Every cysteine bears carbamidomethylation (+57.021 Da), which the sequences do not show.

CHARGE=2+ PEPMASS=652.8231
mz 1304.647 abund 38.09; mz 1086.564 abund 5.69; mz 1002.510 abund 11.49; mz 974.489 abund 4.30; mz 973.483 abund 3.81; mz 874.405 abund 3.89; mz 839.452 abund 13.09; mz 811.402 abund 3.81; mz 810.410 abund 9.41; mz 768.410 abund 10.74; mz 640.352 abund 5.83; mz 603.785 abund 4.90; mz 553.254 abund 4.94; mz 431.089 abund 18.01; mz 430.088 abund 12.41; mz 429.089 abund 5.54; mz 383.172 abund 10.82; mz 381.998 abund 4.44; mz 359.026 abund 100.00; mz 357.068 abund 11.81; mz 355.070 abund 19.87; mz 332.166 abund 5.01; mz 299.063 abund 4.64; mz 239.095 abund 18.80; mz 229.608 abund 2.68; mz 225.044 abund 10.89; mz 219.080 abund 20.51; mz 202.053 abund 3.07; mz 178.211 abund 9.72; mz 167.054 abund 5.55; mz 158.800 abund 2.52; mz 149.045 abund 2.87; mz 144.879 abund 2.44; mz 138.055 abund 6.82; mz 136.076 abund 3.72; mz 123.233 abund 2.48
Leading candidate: AM(+15.99)LVSM(+15.99)QLHDK
Match confidence: 0.90
Mods: oxidation on M2 and oxidation on M6
Molecular formula: C54H93N15O18S2
Calculated mass: 1303.6264 Da
Precursor neutral mass: 1303.632 Da
Stretches of unproven order: A1-M2, S5-M6, Q7-K11
Fragment matches: b2 at 219.080; b3 at 332.166; y5 at 640.352; y7-CH4SO at 810.410; y7 at 874.405; y8 at 973.483; y8 iso1 at 974.489; y9 at 1086.564; precursor at 1304.647

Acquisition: Species in the dataset: Spodoptera frugiperda and Trichoplusia ni. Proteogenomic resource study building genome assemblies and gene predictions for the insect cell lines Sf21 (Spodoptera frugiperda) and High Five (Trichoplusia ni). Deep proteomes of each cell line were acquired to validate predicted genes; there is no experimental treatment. Sample details: strain: High Five; material: cells; extract: tryptic peptides, high pH reversed-phase prefractionated; method: MaxQuant Andromeda peak list, HCD FTMS. Digested with trypsin. Multiply charged fragments may be listed at their singly charged m/z, since the data were charge-deconvoluted.